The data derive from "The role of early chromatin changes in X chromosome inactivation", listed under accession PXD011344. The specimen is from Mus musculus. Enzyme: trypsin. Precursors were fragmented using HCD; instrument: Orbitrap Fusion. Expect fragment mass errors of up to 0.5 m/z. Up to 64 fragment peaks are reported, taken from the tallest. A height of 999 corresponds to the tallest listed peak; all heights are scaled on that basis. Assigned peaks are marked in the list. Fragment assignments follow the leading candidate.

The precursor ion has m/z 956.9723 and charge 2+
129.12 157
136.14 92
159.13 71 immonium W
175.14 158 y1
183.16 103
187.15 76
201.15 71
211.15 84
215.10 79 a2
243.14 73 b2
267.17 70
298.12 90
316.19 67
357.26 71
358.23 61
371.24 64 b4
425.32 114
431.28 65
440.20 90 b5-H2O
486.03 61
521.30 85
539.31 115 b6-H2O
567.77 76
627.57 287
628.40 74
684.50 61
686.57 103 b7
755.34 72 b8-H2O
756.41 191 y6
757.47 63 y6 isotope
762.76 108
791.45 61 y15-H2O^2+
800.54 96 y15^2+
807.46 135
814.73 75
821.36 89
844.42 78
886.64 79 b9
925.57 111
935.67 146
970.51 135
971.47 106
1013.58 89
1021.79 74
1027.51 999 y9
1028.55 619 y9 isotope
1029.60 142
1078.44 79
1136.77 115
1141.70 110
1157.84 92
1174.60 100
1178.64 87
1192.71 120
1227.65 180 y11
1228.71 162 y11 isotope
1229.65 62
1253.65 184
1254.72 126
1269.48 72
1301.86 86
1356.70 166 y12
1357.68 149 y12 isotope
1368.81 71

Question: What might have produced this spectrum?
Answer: ELAGSVESLPSSPWNSPR
Probability correct: 99%

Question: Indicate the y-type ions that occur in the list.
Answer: y1, y6, y9, y11, y12 and y15.

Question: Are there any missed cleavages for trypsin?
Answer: No site was missed.

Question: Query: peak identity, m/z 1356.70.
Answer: m/z 1356.70 represents y12, namely the last 12 residues (ESLPSSPWNSPR), charge 1+.